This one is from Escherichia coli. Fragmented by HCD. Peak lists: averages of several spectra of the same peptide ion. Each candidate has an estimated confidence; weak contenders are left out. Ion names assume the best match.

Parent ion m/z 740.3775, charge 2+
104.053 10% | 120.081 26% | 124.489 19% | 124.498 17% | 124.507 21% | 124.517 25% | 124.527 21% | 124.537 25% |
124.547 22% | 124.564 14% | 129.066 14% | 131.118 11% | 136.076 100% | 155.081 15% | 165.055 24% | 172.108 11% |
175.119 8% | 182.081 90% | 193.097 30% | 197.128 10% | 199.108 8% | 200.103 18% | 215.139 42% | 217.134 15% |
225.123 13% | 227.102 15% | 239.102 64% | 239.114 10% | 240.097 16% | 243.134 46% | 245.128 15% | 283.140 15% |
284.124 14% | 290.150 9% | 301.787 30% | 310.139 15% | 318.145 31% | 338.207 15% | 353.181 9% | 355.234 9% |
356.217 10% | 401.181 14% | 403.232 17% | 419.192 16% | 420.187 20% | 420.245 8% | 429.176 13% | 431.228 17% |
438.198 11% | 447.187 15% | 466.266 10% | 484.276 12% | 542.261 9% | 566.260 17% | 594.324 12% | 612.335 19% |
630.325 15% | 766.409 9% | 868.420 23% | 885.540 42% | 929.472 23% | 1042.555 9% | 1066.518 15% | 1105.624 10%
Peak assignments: 182.08 y1 +Y | 239.10 y2 +G | 310.14 y3 +A | 438.20 y4 +Q | 868.42 y8 | 243.13 b2 +EL | 356.22 b3 +L | 484.28 b4 +Q | 612.34 b5 +Q | 766.41 b7 +PG | 929.47 b8 +Y | 1042.56 b9 +I | 420.19 y4-H2O | 225.12 b2-H2O | 338.21 b3-H2O | 466.27 b4-H2O | 594.32 b5-H2O | 215.14 a2 | 129.07 internal AG | 155.08 internal PG | 172.11 internal QA-CO | 200.10 internal QA | 283.14 internal QPG | 318.15 internal PGY | 355.23 internal LLQ | 431.23 internal PGYI | 630.33 internal PGYIQA | 136.08 immonium Y
Best hit: ELLQQPGYIQAGY
Conf.: almost certain
Also possible: none found
Modifications: none; Chemical formula: C68H102N16O21; Monoisotopic mass: 1478.7405 Da; Backbone bonds with an ion: 10 of 12; Protein match: Selenocysteine-specific elongation factor (selB, P14081); Position in protein: 396-408; Organism: Escherichia coli